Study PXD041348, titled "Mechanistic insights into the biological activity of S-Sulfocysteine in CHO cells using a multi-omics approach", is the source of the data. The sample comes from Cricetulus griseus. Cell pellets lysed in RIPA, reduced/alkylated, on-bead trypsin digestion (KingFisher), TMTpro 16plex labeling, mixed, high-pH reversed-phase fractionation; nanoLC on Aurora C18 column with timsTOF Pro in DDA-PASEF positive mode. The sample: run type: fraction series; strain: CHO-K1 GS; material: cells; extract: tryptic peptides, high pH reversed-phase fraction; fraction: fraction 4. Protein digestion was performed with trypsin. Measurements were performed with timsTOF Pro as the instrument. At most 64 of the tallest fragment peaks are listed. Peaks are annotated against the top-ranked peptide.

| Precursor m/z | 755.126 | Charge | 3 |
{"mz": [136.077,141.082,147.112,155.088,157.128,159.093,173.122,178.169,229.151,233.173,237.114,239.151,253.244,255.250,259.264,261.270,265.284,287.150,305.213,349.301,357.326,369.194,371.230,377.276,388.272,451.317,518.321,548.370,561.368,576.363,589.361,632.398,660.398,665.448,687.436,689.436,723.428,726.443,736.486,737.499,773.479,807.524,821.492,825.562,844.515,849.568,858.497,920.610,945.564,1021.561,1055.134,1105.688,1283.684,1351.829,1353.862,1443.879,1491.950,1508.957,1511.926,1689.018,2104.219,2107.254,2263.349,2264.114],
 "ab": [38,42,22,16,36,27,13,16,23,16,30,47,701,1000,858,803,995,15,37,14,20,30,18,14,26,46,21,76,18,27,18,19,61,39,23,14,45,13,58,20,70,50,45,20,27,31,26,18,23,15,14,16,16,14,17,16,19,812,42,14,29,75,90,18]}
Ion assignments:
451.317 → y1+ +K[TMTpro]
548.370 → y2+ +P
1443.879 → y7+
576.363 → b3+ +[TMTpro]-TGI
723.428 → b4+ +F
1021.561 → b7+ +PSN
1283.684 → b9+ +YV
858.497 → b10++ +K[TMTpro]
2263.349 → prec+
136.077 → imm(Y)
305.213 → whole tag
First choice: [TMTpro]-TGIFPSNYVK[TMTpro]PK[TMTpro] (0.90)
Chemical formula: C88[13C]21H174N18[15N]6O26
Matched intensity: 6%
Bonds covered: 7 of 11
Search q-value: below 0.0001
Precursor neutral mass: 2262.356 Da
Order not shown by the fragments: T1-I3, S6-N7, Y8-V9